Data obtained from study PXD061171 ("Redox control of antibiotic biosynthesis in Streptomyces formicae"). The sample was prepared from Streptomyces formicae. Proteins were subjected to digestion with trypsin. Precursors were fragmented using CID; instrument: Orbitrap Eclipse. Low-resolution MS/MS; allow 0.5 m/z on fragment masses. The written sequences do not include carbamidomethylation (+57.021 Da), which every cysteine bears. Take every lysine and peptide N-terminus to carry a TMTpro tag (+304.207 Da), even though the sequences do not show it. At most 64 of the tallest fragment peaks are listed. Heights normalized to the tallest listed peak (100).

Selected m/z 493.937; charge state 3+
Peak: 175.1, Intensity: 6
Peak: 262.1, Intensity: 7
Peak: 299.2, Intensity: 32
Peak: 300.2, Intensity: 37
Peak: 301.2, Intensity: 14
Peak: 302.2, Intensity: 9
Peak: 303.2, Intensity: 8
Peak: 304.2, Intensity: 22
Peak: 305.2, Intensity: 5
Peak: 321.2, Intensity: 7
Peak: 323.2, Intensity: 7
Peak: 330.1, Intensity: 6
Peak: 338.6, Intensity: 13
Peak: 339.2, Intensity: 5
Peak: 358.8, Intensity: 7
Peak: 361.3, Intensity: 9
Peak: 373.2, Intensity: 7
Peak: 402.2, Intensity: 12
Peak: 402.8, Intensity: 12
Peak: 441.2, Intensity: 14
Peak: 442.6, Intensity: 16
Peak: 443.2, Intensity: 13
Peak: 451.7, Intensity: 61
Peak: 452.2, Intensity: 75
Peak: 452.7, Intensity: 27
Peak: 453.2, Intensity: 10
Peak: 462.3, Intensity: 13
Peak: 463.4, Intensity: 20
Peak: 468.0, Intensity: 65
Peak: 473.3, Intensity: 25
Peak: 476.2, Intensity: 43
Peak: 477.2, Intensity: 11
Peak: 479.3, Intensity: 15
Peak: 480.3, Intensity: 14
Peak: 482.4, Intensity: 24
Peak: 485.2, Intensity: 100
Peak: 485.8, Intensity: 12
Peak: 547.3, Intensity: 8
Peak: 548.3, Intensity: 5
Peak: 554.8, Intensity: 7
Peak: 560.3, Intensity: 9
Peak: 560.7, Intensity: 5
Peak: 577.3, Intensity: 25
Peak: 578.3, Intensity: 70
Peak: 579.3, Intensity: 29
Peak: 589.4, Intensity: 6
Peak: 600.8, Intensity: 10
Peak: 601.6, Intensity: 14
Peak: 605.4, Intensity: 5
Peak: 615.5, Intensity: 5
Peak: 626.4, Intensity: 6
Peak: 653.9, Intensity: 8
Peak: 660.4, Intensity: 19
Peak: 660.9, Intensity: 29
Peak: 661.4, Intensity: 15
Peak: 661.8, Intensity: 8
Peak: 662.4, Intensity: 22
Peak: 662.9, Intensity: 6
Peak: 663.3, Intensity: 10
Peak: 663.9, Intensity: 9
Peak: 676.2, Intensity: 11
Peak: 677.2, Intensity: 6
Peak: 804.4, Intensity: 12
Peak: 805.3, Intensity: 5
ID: SVSPEVDTVSR
Confidence: very strong
Mods: only the fixed ones; Elemental formula: C56[13C]7H107N15[15N]2O23; Share of listed intensity explained: 26%; Bond coverage: 7 of 10; Protein match: Transcriptional regulator, TetR family (KY5_2384, A0A291Q721); Organism: Streptomyces formicae; Stretches of unproven order: S1-S3, P4-E5
Ion assignments:
Peak: 175.1, Intensity: 6 [y(1)]
Peak: 262.1, Intensity: 7 [y(2)]
Peak: 299.2, Intensity: 32 [unknown]
Peak: 300.2, Intensity: 37 [unknown]
Peak: 301.2, Intensity: 14 [unknown]
Peak: 302.2, Intensity: 9 [unknown]
Peak: 303.2, Intensity: 8 [unknown]
Peak: 304.2, Intensity: 22 [unknown]
Peak: 305.2, Intensity: 5 [unknown]
Peak: 321.2, Intensity: 7 [unknown]
Peak: 323.2, Intensity: 7 [unknown]
Peak: 330.1, Intensity: 6 [unknown]
Peak: 338.6, Intensity: 13 [y(6)^2]
Peak: 339.2, Intensity: 5 [unknown]
Peak: 358.8, Intensity: 7 [unknown]
Peak: 361.3, Intensity: 9 [y(3)]
Peak: 373.2, Intensity: 7 [unknown]
Peak: 402.2, Intensity: 12 [unknown]
Peak: 402.8, Intensity: 12 [b(5)^2]
Peak: 441.2, Intensity: 14 [unknown]
Peak: 442.6, Intensity: 16 [unknown]
Peak: 443.2, Intensity: 13 [unknown]
Peak: 451.7, Intensity: 61 [y(8)^2]
Peak: 452.2, Intensity: 75 [unknown]
Peak: 452.7, Intensity: 27 [unknown]
Peak: 453.2, Intensity: 10 [unknown]
Peak: 462.3, Intensity: 13 [y(4)]
Peak: 463.4, Intensity: 20 [unknown]
Peak: 468.0, Intensity: 65 [unknown]
Peak: 473.3, Intensity: 25 [b(2)-H2O]
Peak: 476.2, Intensity: 43 [unknown]
Peak: 477.2, Intensity: 11 [unknown]
Peak: 479.3, Intensity: 15 [unknown]
Peak: 480.3, Intensity: 14 [unknown]
Peak: 482.4, Intensity: 24 [unknown]
Peak: 485.2, Intensity: 100 [unknown]
Peak: 485.8, Intensity: 12 [unknown]
Peak: 547.3, Intensity: 8 [unknown]
Peak: 548.3, Intensity: 5 [unknown]
Peak: 554.8, Intensity: 7 [unknown]
Peak: 560.3, Intensity: 9 [unknown]
Peak: 560.7, Intensity: 5 [unknown]
Peak: 577.3, Intensity: 25 [y(5)]
Peak: 578.3, Intensity: 70 [b(3)]
Peak: 579.3, Intensity: 29 [b(3)+i]
Peak: 589.4, Intensity: 6 [unknown]
Peak: 600.8, Intensity: 10 [unknown]
Peak: 601.6, Intensity: 14 [unknown]
Peak: 605.4, Intensity: 5 [unknown]
Peak: 615.5, Intensity: 5 [unknown]
Peak: 626.4, Intensity: 6 [unknown]
Peak: 653.9, Intensity: 8 [unknown]
Peak: 660.4, Intensity: 19 [unknown]
Peak: 660.9, Intensity: 29 [unknown]
Peak: 661.4, Intensity: 15 [unknown]
Peak: 661.8, Intensity: 8 [unknown]
Peak: 662.4, Intensity: 22 [unknown]
Peak: 662.9, Intensity: 6 [unknown]
Peak: 663.3, Intensity: 10 [unknown]
Peak: 663.9, Intensity: 9 [unknown]
Peak: 676.2, Intensity: 11 [y(6)]
Peak: 677.2, Intensity: 6 [y(6)+i]
Peak: 804.4, Intensity: 12 [b(5)]
Peak: 805.3, Intensity: 5 [unknown]